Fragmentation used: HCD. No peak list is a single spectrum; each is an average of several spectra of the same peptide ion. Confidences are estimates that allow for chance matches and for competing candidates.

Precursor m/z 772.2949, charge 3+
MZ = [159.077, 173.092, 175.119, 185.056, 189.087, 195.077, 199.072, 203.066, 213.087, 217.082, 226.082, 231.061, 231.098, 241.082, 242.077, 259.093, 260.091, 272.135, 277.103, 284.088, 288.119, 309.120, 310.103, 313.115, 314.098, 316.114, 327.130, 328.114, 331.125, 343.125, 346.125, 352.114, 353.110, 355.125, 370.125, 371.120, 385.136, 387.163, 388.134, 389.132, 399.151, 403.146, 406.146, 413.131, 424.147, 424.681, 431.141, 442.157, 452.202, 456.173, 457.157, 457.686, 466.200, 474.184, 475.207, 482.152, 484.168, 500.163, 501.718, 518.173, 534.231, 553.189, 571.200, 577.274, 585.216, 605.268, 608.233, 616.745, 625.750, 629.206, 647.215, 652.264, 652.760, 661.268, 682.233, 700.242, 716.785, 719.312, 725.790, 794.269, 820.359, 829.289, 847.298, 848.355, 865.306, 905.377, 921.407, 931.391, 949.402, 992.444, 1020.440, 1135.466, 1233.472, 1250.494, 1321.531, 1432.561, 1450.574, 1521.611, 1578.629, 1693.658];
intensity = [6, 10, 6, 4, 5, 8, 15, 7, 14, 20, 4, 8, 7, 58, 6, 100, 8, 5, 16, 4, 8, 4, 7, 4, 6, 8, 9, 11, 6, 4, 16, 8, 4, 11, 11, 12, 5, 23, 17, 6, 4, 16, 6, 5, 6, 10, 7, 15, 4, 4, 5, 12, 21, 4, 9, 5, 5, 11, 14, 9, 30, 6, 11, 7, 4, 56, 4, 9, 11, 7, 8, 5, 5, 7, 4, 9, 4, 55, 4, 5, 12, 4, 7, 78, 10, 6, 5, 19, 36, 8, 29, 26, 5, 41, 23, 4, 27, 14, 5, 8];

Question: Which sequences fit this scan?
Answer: RDDFANETADDAEAGDSEEEE [near certain]

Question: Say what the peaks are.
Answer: 173.092: internal TA; 185.056: internal DS-18; 189.087: internal SE-28; 199.072: internal SE-18; 203.066: internal DS; 213.087: internal ET-18; 217.082: internal SE; 231.061: internal DD; 231.098: internal ET; 242.077: internal GDS-18; 259.093: y(2)-18; 260.091: internal GDS; 272.135: b(2); 277.103: y(2); 288.119: internal TAD; 316.114: internal DAE; 328.114: internal SEE-18; 331.125: internal AGDS; 346.125: internal SEE; 387.163: b(3); 388.134: y(3)-18; 389.132: internal GDSE; 403.146: internal TADD; 406.146: y(3); 424.681: b(7)^2+; 431.141: internal DDAE; 466.200: b(8)-18^2+; 475.207: b(8)^2+; 501.718: b(9)-18^2+; 534.231: b(4); 577.274: a(5); 605.268: b(5); 616.745: b(11)-18^2+; 625.750: b(11)^2+; 652.264: b(12)-18^2+; 652.760: b(12)-17^2+; 661.268: b(12)^2+; 716.785: b(13)-18^2+; 719.312: b(6); 725.790: b(13)^2+; 794.269: y(7); 820.359: a(7); 847.298: y(8)-18; 848.355: b(7); 865.306: y(8); 921.407: a(8); 931.391: b(8)-18; 949.402: b(8); 992.444: a(9); 1020.440: b(9); 1135.466: b(10); 1233.472: b(11)-17; 1250.494: b(11); 1321.531: b(12); 1432.561: b(13)-18; 1450.574: b(13); 1521.611: b(14); 1578.629: b(15); 1693.658: b(16)

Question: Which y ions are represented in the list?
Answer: y2, y3, y7 and y8.